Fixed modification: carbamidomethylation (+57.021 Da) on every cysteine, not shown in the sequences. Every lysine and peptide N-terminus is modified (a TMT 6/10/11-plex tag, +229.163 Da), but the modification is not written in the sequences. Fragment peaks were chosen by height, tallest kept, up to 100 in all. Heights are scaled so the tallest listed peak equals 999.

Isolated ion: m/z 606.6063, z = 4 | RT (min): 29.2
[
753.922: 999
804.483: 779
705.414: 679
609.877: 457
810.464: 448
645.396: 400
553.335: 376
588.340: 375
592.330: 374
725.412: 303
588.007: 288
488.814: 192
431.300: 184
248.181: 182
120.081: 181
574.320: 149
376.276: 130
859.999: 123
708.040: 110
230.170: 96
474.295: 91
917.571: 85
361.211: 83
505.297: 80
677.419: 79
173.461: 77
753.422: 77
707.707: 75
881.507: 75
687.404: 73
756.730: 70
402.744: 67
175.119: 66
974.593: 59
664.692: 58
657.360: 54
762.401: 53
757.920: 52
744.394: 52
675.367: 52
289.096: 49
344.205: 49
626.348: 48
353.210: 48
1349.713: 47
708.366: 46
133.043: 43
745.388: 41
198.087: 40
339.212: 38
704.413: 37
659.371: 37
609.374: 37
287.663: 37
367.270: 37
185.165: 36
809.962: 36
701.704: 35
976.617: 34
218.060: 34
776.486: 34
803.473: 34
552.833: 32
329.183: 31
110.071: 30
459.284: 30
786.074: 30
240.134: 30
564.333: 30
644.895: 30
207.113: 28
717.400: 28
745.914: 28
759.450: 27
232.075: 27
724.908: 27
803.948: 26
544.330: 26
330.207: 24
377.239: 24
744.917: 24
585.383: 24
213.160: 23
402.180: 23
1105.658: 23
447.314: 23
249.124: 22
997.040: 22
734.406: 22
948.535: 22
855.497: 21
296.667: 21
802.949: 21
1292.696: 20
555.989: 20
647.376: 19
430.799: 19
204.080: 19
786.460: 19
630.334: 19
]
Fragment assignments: 376.276 [y1 +K], 367.270 [y2^2+ +K], 431.300 [y3^2+ +Q], 976.617 [y4 +D], 488.814 [y4^2+], 1105.658 [y5 +E], 553.335 [y5^2+], 609.877 [y6^2+ +L], 645.396 [y7^2+ +A], 725.412 [y8^2+ +C], 753.922 [y9^2+ +G], 810.464 [y10^2+ +I], 859.999 [y11^2+ +V], 377.239 [b1 +F], 505.297 [b2 +Q], 592.330 [b3 +S], 705.414 [b4 +I], 804.483 [b5 +V], 917.571 [b6 +I], 974.593 [b7 +G], 544.330 [y5-H2O^2+], 744.917 [y9-H2O^2+], 574.320 [b3-H2O], 687.404 [b4-H2O], 564.333 [a3], 677.419 [a4], 776.486 [a5], 185.165 [int(IV-CO)], 204.080 [int(CA-CO)], 213.160 [int(IV)], 218.060 [int(GC)], 232.075 [int(CA)], 289.096 [int(GCA)], 329.183 [int(QSI)], 402.180 [int(IGCA)], 120.081 [immonium F], 133.043 [immonium C(cam)], 230.170 [cleaved tag]
Proposed sequence: FQSIVIGCALEDQKK
Certainty: 99%
Other possibilities: none
Modified residues: only the fixed ones; Calculated mass: 2422.3863 Da; Intensity explained: 68%; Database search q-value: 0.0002; Species: Homo sapiens; Measured neutral mass: 2422.396 Da; Residues the ladder does not order: none

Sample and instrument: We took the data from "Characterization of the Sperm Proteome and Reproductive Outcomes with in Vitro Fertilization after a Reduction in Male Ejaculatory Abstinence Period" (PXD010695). Material from Homo sapiens was analysed. Sample conditions: material: sperm from semen; clinical group: normal. Enzymatic digestion was performed using trypsin. Instrument: Orbitrap Fusion; fragmentation: HCD.